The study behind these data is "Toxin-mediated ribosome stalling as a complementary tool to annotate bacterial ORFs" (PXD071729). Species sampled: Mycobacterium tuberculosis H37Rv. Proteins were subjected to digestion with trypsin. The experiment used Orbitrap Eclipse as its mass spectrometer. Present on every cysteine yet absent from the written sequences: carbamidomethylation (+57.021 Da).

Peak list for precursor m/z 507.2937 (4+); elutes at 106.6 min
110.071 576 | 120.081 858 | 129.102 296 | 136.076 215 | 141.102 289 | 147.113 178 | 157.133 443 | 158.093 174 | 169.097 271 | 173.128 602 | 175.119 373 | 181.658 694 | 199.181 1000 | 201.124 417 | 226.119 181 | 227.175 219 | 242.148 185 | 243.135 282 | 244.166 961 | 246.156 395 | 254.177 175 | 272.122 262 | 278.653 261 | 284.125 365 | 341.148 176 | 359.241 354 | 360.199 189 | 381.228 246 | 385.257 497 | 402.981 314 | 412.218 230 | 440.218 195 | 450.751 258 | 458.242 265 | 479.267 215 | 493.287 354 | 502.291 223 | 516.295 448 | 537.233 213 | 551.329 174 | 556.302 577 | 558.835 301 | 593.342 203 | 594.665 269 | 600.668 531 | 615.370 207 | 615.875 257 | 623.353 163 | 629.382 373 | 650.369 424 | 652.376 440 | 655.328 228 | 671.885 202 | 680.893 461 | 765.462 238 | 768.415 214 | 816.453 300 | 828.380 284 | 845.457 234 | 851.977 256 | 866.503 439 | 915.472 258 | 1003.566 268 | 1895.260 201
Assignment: LLPADGVMLLHTITGLHPK (prob. 99%)
Mods: none
Molecular formula: C93H156N24O24S
Precursor mass error: +0.6 ppm
Matched intensity: 43%
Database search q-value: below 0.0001
Source protein: Cyclopropane mycolic acid synthase 1 (cmaA1, P9WPB7)
Protein positions: 157-175
Taxon: Mycobacterium tuberculosis
Neutral mass: 2025.146 Da
Residues the ladder does not order: D5-V7, G15-L16
Matched peaks: 199.181 a2; 244.166 y2; 110.071 imm(H); 600.668 y17^3; 680.893 y12^2; 652.376 y6; 866.503 y8; 284.125 internal PAD; 493.287 y9-H2O^2; 558.835 y10^2; 816.453 y15^2; 129.102 y1-H2O; 1003.566 y9; 272.122 internal DGV; 450.751 y17^4; 615.875 y11^2 M+1; 851.977 y16^2; 381.228 y3; 765.462 y7; 502.291 y9^2; 227.175 b2; 615.370 y11^2; 671.885 y12-H2O^2; 147.113 y1; 341.148 internal PADG; 551.329 y5